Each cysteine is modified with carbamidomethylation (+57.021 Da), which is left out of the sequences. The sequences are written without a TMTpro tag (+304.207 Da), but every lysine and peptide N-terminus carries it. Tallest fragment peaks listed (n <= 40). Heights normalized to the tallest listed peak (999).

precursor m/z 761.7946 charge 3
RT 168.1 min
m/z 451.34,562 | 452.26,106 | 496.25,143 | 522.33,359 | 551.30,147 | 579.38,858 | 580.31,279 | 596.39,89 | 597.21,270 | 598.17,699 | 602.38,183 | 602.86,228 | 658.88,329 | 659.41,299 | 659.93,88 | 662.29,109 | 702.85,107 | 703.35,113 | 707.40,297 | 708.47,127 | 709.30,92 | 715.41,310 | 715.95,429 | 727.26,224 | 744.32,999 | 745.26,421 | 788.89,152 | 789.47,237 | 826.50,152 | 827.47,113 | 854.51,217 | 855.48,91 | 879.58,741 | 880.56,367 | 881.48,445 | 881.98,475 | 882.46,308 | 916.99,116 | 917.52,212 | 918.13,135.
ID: FGTVAVPNILLFQGAK
Confidence in the match: 99%
Also possible: none close
PTMs: only the fixed ones; Calculated mass: 2282.3648 Da; Precursor mass error: -1.2 ppm; Bond coverage: 8 of 15; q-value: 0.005; Source protein: Thioredoxin domain-containing protein 15 (TXNDC15, Q96J42); Position in protein: 257-272; Taxon: Homo sapiens; Order taken from the database: F1-V6, P7-I9
Matched peaks: y1 451.34, y2 522.33, y3 579.38, y4 707.40, y5 854.51, y10++ 702.85, b6 879.58, b9++ 602.86, b10++ 658.88, b11++ 715.41, b12++ 789.47, b14++ 881.98, b15++ 917.52, y3 13C 580.31, y4 13C 708.47, y5 13C 855.48, b6 13C 880.56

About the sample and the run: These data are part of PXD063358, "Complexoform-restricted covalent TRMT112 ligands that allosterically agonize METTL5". Material from Homo sapiens was analysed. Conditions of this sample: strain: Ramos; material: cells; extract: streptavidin enrichment of probe-labelled proteins (protein-directed ABPP); method: TMT multiplex, MS3, Orbitrap; multiplexed conditions: DMSO or competitors FWG-1A, FWG-1B, FWG-2A, FWG-2B (50 µM, 3 h) followed by alkyne probes FWG-3A, FWG-3B, FWG-4A, FWG-4B (10 µM, 1 h); fraction: 03. The proteins underwent trypsin digestion. Fragmented using CID. Fragment m/z values are accurate only to about 0.5.